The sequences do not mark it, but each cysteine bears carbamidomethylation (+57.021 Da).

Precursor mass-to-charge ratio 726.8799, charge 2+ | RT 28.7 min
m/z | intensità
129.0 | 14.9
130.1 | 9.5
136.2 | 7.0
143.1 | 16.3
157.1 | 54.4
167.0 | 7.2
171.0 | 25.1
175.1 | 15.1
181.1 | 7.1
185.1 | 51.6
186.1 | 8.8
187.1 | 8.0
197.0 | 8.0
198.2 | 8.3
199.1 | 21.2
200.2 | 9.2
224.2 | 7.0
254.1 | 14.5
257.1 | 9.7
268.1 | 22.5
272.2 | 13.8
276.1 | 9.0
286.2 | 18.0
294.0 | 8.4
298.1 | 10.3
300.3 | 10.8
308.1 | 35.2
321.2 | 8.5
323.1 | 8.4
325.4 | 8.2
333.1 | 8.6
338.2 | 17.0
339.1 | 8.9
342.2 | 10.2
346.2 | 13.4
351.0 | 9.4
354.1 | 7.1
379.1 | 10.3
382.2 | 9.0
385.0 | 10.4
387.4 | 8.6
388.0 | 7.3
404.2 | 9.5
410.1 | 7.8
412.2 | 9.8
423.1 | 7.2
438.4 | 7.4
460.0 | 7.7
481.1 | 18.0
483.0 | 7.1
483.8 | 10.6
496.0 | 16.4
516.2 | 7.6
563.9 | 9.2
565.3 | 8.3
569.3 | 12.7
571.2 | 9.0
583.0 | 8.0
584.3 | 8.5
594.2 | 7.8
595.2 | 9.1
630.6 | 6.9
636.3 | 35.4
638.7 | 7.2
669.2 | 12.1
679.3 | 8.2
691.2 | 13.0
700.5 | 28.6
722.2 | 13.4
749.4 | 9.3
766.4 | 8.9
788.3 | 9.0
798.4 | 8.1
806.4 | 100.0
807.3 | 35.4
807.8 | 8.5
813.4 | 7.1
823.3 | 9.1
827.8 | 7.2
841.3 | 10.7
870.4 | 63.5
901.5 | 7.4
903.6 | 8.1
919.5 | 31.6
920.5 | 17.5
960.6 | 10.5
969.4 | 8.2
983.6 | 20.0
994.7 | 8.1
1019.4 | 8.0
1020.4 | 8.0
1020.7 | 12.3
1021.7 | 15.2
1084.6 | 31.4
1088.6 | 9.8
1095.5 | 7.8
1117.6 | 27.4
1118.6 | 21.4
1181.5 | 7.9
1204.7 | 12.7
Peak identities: [(870.4, "y7"), (157.1, "a2"), (185.1, "b2"), (1084.6, "y9"), (700.5, "y5"), (983.6, "y8"), (338.2, "y2"), (175.1, "y1"), (254.1, "b3-H2O"), (272.2, "b3"), (321.2, "y2-NH3"), (565.3, "b6-H2O"), (1181.5, "y10"), (167.0, "b2-H2O"), (813.4, "y6"), (136.2, "immonium Y")]
Proposed peptide: ALSPTIGLSQM(+15.99)YR
Assignment confidence: confident
Close rivals: none in contention
Modified residues: oxidation on M11; Calculated mass: 1451.7443 Da; Error: +0.7 ppm; Matched intensity: 25%; Backbone bonds with an ion: 9 of 12; Taxon: Chlamydomonas reinhardtii; Observed mass: 1451.745 Da; Order not shown by the fragments: A1-L2, S9-M11

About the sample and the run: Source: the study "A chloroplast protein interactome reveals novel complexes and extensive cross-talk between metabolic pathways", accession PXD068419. The sample was obtained from Chlamydomonas reinhardtii. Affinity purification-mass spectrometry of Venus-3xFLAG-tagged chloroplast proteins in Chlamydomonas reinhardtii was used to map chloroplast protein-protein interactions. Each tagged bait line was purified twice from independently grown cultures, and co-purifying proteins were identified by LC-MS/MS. Sample conditions: material: cells; genotype: expressing Venus-3xFLAG-tagged chloroplast protein; treatment: anti-FLAG affinity purification; medium: TP medium, air bubbling, 150 umol photons m-2 s-1 light; extract: FLAG pull-down eluate, in-gel tryptic digest. Digestion: trypsin. Source instrument: Orbitrap Fusion Lumos. Low-resolution MS/MS; allow 0.5 m/z on fragment masses.